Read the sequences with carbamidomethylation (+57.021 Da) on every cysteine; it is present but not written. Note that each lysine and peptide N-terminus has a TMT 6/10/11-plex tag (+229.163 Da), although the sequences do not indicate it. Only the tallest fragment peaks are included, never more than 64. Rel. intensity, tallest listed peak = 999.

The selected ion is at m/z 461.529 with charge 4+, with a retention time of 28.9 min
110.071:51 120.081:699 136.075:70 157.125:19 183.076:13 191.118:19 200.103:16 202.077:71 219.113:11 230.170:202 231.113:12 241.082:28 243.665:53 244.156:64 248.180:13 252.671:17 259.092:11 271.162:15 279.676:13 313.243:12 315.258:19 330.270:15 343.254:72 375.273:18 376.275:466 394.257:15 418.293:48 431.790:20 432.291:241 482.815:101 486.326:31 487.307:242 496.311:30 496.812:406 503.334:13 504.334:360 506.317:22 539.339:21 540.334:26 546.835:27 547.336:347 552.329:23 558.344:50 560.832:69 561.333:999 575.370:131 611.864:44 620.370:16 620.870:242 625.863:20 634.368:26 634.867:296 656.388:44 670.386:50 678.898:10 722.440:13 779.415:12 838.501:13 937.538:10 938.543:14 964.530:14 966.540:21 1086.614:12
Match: LYKEEFAQK
Confidence: 0.99
Lower-ranked matches: none in contention
Mods: only the fixed ones; Chemical formula: C78[13C]12H142N15[15N]3O22; Explained intensity: 76%; Cleavages seen: 8 of 8; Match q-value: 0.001; From protein: Dihydrolipoyllysine-residue succinyltransferase component of 2-oxoglutarate dehydrogenase complex (odhB, A0A411DL09); Position in protein: 223-231
Labelled peaks: {"Imm-F": 120.081, "Imm-Y": 136.075, "int(FA-CO)": 191.118, "int(AQ)": 200.103, "int(FA)": 219.113, "tag ion": 230.170, "int(EE-H2O)": 241.082, "y2-NH3²⁺": 244.156, "y2²⁺": 252.671, "int(EE)": 259.092, "y3-NH3²⁺": 279.676, "a1": 315.258, "b1": 343.254, "y1": 376.275, "b3²⁺": 432.291, "y2-H2O": 486.326, "y2-NH3": 487.307, "b4²⁺": 496.812, "y2": 504.334, "b2": 506.317, "b5-H2O²⁺": 552.329, "y3-NH3": 558.344, "b5²⁺": 561.333, "y3": 575.370, "b6-H2O²⁺": 625.863, "b6²⁺": 634.867, "b7²⁺": 670.386, "y4": 722.440, "int(YKEE)": 779.415}

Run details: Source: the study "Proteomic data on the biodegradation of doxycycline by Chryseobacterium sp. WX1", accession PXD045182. The sample derives from Chryseobacterium sp. P567. The sample: strain: WX1; material: cells; time: 24 h; medium: doxycycline degradation medium. Digestion protease: trypsin. Tandem mass spectra were obtained on Orbitrap Exploris 480 by means of HCD fragmentation.